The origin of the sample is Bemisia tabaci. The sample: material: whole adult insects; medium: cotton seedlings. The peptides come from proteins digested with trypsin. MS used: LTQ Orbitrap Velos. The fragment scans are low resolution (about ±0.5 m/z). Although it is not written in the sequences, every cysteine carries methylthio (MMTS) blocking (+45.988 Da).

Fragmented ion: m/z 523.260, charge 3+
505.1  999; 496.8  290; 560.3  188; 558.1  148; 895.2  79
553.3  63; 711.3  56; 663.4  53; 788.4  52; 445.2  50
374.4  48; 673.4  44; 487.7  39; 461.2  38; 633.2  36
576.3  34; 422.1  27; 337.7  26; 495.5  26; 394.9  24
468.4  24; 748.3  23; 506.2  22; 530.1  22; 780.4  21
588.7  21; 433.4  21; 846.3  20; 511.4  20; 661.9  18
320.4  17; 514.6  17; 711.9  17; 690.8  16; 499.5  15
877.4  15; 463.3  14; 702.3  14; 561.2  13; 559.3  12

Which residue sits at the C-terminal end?
Lysine, written K.

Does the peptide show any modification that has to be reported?
None to report.

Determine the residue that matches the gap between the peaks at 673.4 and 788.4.
The peaks are 115.0 apart, matching aspartate (D) with residue mass 115.0.

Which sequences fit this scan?
ELCAIGFDLWQVK (confidence 99%)

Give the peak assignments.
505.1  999 b_9++; 496.8  290 y_8++; 560.3  188 y_4; 558.1  148 b_5-H2O; 895.2  79 b_8
553.3  63 y_9++; 711.3  56 n/a; 663.4  53 y_11++; 788.4  52 y_6; 445.2  50 n/a
374.4  48 n/a; 673.4  44 y_5; 487.7  39 n/a; 461.2  38 n/a; 633.2  36 b_6
576.3  34 b_5; 422.1  27 n/a; 337.7  26 n/a; 495.5  26 n/a; 394.9  24 y_6++
468.4  24 y_7++; 748.3  23 n/a; 506.2  22 n/a; 530.1  22 n/a; 780.4  21 b_7
588.7  21 n/a; 433.4  21 n/a; 846.3  20 n/a; 511.4  20 n/a; 661.9  18 n/a
320.4  17 n/a; 514.6  17 n/a; 711.9  17 n/a; 690.8  16 n/a; 499.5  15 n/a
877.4  15 n/a; 463.3  14 n/a; 702.3  14 n/a; 561.2  13 y_4 13C; 559.3  12 b_5-H2O 13C

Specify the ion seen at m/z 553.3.
m/z 553.3 is labelled y_9++, which refers to the last 9 residues (IGFDLWQVK), charge 2+.

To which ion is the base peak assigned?
That's b_9++ at m/z 505.1, in other words the first 9 residues (ELCAIGFDL), charge 2+.